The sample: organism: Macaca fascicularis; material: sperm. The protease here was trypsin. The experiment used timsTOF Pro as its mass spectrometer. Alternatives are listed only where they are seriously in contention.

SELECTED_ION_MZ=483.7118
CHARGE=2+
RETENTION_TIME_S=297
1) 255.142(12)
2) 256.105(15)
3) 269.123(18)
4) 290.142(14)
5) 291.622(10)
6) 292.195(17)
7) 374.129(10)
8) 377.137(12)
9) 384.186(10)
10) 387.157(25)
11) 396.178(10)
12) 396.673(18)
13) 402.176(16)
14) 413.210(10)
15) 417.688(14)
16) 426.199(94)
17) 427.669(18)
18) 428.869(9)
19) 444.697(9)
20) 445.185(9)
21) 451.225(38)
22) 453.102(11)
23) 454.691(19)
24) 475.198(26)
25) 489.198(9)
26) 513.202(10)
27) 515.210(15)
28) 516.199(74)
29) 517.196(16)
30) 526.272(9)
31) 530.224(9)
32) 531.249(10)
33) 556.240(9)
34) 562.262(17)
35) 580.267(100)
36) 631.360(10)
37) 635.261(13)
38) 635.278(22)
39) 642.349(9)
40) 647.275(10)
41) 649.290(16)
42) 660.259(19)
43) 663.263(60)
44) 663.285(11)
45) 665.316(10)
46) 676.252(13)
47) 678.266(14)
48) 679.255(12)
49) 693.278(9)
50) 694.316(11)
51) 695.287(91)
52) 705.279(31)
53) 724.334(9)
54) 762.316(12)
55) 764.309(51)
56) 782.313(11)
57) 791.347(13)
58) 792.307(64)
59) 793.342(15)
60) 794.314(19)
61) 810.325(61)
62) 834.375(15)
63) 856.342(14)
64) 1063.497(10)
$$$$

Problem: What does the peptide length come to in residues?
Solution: Its length is 7 residues.

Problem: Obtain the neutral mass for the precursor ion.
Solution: 965.409 Da. Working: subtract the proton mass 1.00728 from the m/z, then multiply by 2.

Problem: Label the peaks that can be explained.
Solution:
387.157,b3
417.688,y6-NH3²⁺
426.199,y6²⁺
451.225,y3
475.198,parent-NH3²⁺
516.199,b4
580.267,y4
663.263,b5
678.266,y5-NH3
695.287,y5
764.309,a6
792.307,b6

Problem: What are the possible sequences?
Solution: DRDEFER, probability 0.90

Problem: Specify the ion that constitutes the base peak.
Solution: m/z 580.267 = y4; the last 4 residues (EFER), charge 1+.

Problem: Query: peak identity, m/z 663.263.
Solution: m/z 663.263 represents b5, namely the first 5 residues (DRDEF), charge 1+.